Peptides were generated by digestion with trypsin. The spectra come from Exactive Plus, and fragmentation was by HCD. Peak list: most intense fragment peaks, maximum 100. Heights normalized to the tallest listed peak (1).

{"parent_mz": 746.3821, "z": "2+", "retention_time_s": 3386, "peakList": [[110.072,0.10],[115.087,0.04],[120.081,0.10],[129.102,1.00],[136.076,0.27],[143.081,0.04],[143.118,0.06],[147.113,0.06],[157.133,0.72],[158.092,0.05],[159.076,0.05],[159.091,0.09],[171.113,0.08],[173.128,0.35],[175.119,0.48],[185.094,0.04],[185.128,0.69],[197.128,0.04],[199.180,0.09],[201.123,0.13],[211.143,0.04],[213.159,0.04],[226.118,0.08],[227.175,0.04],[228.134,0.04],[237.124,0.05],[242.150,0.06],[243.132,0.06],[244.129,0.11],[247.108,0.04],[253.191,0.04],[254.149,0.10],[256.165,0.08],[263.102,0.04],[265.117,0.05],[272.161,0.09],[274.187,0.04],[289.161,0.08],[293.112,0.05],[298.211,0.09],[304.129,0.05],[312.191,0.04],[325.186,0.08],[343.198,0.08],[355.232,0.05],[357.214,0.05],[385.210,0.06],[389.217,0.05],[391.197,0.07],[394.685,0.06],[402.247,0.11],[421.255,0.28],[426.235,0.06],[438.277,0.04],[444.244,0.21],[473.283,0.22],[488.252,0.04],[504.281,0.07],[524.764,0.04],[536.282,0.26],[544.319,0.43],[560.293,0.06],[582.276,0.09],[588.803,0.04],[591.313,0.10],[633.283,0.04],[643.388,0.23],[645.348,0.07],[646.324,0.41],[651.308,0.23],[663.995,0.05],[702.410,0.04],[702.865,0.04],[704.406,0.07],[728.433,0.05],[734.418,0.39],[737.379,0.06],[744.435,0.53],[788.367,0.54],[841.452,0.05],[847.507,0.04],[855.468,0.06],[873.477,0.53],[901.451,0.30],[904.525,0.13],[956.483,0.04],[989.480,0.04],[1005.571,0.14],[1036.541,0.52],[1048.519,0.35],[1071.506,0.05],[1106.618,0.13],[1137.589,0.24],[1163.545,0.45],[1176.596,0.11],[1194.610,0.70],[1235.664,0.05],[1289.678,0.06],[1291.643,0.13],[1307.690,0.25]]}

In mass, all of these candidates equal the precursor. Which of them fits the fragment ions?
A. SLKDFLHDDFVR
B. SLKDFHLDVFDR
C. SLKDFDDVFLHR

Candidate A.

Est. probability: 99%
Peak labels:
110.072: imm H
120.081: imm F
158.092: y1-NH3
173.128: a2
175.119: y1
201.123: b2
274.187: y2
312.191: b3-NH3
357.214: int. LKD
391.197: int. KDF
394.685: y6++
421.255: y3
426.235: b4-H2O
444.244: b4
504.281: int. LKDF
524.764: y8++
536.282: y4
582.276: y9++
591.313: b5
646.324: y10++
651.308: y5
702.865: y11++
737.379: parent-H2O++
788.367: y6
841.452: b7
901.451: y7
956.483: b8
1048.519: y8
1071.506: b9
1163.545: y9
1291.643: y10
Likely co-fragmented peptide: AILGTYETVAALNR/2 at m/z 746.41, with b2 185.128, y2 289.161, b3 298.211, b4 355.232, y3 402.247, y4 473.283, y5 544.319, y6 643.388, y7 744.435, y8 873.477, y9 1036.541, y10 1137.589, y11 1194.610, y12 1307.690